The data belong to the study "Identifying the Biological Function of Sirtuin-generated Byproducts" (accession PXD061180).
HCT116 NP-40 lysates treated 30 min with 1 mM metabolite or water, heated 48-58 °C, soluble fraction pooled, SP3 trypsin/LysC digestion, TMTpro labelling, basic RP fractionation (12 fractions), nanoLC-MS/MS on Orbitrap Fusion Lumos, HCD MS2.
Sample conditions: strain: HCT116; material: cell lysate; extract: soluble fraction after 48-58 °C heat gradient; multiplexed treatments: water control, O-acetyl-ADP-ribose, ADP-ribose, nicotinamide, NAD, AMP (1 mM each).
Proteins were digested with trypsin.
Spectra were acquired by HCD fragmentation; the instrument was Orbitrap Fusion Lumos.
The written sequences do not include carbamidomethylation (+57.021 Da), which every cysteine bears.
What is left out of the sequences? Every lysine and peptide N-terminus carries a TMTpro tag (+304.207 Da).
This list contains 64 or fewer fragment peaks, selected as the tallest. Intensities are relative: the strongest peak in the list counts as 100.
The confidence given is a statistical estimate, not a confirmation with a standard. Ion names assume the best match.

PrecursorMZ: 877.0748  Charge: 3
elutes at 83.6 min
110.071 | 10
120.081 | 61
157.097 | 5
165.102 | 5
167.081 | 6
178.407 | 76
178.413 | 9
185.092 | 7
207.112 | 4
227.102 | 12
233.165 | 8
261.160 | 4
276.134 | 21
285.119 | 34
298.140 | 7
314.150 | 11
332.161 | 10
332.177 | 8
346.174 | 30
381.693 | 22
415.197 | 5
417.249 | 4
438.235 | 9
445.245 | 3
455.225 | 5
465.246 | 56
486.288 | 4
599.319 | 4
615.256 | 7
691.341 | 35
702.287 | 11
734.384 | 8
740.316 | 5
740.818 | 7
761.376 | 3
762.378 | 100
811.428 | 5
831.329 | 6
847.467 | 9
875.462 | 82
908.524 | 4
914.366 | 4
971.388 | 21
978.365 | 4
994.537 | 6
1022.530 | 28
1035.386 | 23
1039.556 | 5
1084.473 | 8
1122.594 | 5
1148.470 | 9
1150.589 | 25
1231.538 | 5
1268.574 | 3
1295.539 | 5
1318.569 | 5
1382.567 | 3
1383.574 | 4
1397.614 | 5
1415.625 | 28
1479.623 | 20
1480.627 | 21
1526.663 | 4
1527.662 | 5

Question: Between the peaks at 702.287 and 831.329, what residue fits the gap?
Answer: Gap of 129.042 observed, consistent with residue mass 129.043 for glutamate (E).

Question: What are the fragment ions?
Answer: 110.071 imm(H); 120.081 imm(F); 157.097 internal-PS-CO; 167.081 internal-PS-H2O; 185.092 internal-PS; 227.102 internal-PE; 233.165 internal-LF-CO; 261.160 internal-LF; 276.134 internal-FQ; 285.119 y2; 298.140 internal-PEA; 314.150 internal-PSF-H2O; 332.161 internal-PSF; 445.245 internal-PSFL; 455.225 y4; 465.246 b1; 615.256 y5; 691.341 b3; 702.287 y6; 734.384 a4; 740.316 y13++; 740.818 y13++ 13C; 762.378 b4; 831.329 y7; 847.467 a5; 875.462 b5; 914.366 y8-CH4SO; 971.388 y9-CH4SO; 978.365 y8; 994.537 a6; 1022.530 b6; 1035.386 y9; 1084.473 y10-CH4SO; 1122.594 a7; 1148.470 y10; 1150.589 b7; 1231.538 y11-CH4SO; 1295.539 y11; 1318.569 y12-CH4SO; 1382.567 y12; 1383.574 y12 13C; 1415.625 y13-CH4SO; 1479.623 y13; 1480.627 y13 13C

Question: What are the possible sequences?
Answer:
1. CPEALFQPSFLGM[+15.9949]ESCGIHE: high, 99%

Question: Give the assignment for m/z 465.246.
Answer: At m/z 465.246 the ion is b1, which denotes the first residue (C), charge 1+.